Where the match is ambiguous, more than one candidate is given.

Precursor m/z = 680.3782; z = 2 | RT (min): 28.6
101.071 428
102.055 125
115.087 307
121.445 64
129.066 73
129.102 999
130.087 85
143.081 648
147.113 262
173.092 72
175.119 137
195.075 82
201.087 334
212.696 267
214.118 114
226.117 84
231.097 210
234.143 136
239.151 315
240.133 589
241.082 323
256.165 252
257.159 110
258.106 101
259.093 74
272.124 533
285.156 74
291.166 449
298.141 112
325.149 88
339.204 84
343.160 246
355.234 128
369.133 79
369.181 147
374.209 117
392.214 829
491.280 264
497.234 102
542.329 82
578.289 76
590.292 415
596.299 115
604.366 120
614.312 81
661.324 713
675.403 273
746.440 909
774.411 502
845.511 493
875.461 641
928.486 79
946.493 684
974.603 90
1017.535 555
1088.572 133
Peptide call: EEQKVAALVTGSK (prob. 0.99)
Formula: C58H102N16O21
Calculated monoisotopic mass: 1358.7405 Da
Bond coverage: 10 of 12
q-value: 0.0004
Annotation: 147.113 [y1+] | 234.143 [y2+] | 291.166 [y3+] | 392.214 [y4+] | 491.280 [y5+] | 604.366 [y6+] | 675.403 [y7+] | 746.440 [y8+] | 845.511 [y9+] | 259.093 [b2+] | 614.312 [b5+] | 129.102 [y1-H2O+] | 130.087 [y1-NH3+] | 542.329 [y11-H2O++] | 241.082 [b2-H2O+] | 497.234 [b4-H2O+] | 596.299 [b5-H2O+] | 102.055 [a1+] | 231.097 [a2+] | 256.165 [internal-AAL] | 355.234 [internal-VAAL] | 101.071 [imm. Q]

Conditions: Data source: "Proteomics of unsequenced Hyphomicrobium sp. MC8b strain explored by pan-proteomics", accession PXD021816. Origin (species): Hyphomicrobium sp. MC8b. Sample details: strain: MC8b; material: cells; medium: mineral minimal medium; time: exponential phase; genome: PRJEB40967. Peptides were generated by digestion with trypsin. Mass spectrometer used: Q Exactive HF.